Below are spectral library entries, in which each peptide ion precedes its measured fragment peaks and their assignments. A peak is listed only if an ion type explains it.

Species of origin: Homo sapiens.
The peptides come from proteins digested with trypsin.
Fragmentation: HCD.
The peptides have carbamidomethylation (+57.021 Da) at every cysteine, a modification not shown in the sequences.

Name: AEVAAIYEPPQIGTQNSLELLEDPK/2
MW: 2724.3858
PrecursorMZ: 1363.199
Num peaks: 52
129.102 8 y1-H2O
136.076 11 Imm-Y
147.113 8 y1
171.113 5 int VA
185.128 5 int AI
201.087 20 b2
226.118 10 int PQ
226.155 12 y2-H2O
227.102 5 int EP
242.149 16 int QI
244.165 100 y2
249.159 5 int IY-CO
256.165 13 int AAI
277.154 6 int IY
282.144 6 b3-H2O
293.113 15 int YE
300.155 36 b3
323.171 20 int PPQ
339.202 5 int PQI
343.196 6 a4
348.191 5 int AIY
353.181 14 b4-H2O
355.233 8 int VAAI
359.192 8 y3
371.192 44 b4
390.165 5 int YEP
406.196 5 int IYE
414.234 23 a5
419.228 8 int AAIY
424.218 10 b5-H2O
436.255 27 int PPQI
442.229 91 b5
477.233 7 int AIYE
488.237 9 y4
493.276 5 int PPQIG
527.318 14 a6
537.303 6 b6-H2O
555.313 40 b6
601.321 12 y5
714.403 12 y6
718.376 17 b7
843.439 12 y7
847.418 10 b8
891.467 7 y16^2
931.485 6 y17-NH3^2
939.992 97 y17^2
1043.563 6 y9
1157.604 7 y10
1443.728 19 y13
1556.813 5 y14
1781.921 5 y16
1878.976 24 y17
Estimated confidence: very high

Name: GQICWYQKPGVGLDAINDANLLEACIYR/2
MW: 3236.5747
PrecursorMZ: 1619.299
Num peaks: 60
136.076 15 Imm-Y
159.092 6 Imm-W
169.061 9 b2-NH3
175.119 24 y1
186.087 40 b2
246.127 6 int IC-CO
254.151 8 int PGV
257.161 20 int QK
274.122 25 int IC
292.130 40 int YQ
299.171 38 b3
311.172 6 int PGVG
319.123 24 int CW-CO
322.156 13 int WY-CO
338.182 15 y2
347.118 51 int CW
350.150 12 int WY
402.181 8 int QIC
420.225 12 int YQK
431.208 9 a4
434.239 6 y3-NH3
441.188 7 b4-H2O
442.176 7 b4-NH3
451.267 6 y3
459.202 39 b4
478.208 12 int WYQ
510.181 34 int CWY
539.284 7 int PGVGLD
611.293 16 y4
617.286 30 a5
623.264 9 int ICWY
628.251 13 b5-NH3
638.238 18 int CWYQ
645.281 34 b5
682.334 62 y5
780.350 12 a6
791.312 13 b6-NH3
808.345 34 b6
811.376 24 y6
919.374 6 b7-NH3
924.461 21 y7
936.402 11 b7
952.474 6 y17-NH3^2
1037.555 14 y8
1087.550 7 y20^2
1088.047 10 y20^2 iso1
1151.591 23 y9
1207.109 11 y22-NH3^2
1222.625 100 y10
1317.635 6 b11
1337.642 10 y11
1451.692 29 y12
1470.714 6 b13-NH3
1564.765 11 y13
1602.764 14 b14
1610.780 10 p-NH3^2
1635.815 82 y14
1750.830 17 y15
1863.915 6 y16
1920.943 29 y17
Estimated confidence: very high